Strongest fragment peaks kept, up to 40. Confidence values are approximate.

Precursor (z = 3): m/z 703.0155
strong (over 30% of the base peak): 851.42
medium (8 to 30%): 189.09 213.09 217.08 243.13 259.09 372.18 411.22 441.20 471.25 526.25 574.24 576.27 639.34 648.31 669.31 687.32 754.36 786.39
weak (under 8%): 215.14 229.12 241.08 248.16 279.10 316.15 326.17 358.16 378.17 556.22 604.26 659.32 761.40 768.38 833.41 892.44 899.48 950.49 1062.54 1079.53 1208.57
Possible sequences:
1) SEVEELVLEEVPDIDYTK (confident)
Chemical formula: C93H147N19O36 | Error: -0.4 ppm | Explained intensity: 90% | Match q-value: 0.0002 | Measured neutral mass: 2106.025 Da | Order taken from the database: S1-E2, T17-K18
Fragment annotation: 189.09: a2, 213.09: internal-PD, 215.14: internal-EL-CO, 217.08: b2, 229.12: internal-EV, 241.08: internal-EE-H2O, 243.13: internal-EL, 248.16: y2, 259.09: internal-EE, 279.10: internal-DY, 316.15: b3, 326.17: internal-EVP, 358.16: internal-EVE, 372.18: internal-EEL, 411.22: y3, 441.20: internal-EVPD, 471.25: internal-VEEL, 526.25: y4, 556.22: b5-H2O, 574.24: b5, 604.26: internal-PDIDY, 639.34: y5, 659.32: a6, 669.31: b6-H2O, 687.32: b6, 754.36: y6, 768.38: b7-H2O, 786.39: b7, 833.41: y7-H2O, 851.42: y7, 899.48: b8, 950.49: y8, 1079.53: y9, 1208.57: y10

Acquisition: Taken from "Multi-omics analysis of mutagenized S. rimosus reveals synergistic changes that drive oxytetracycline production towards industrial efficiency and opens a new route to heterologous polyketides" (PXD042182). The biological source of the sample is Streptomyces rimosus subsp. rimosus. Experimental condition: material: cells. Cleavage enzyme: trypsin. Mass spectrometer used: Q Exactive HF. Where isotope peaks gave a fragment's charge, it was converted to its singly charged m/z.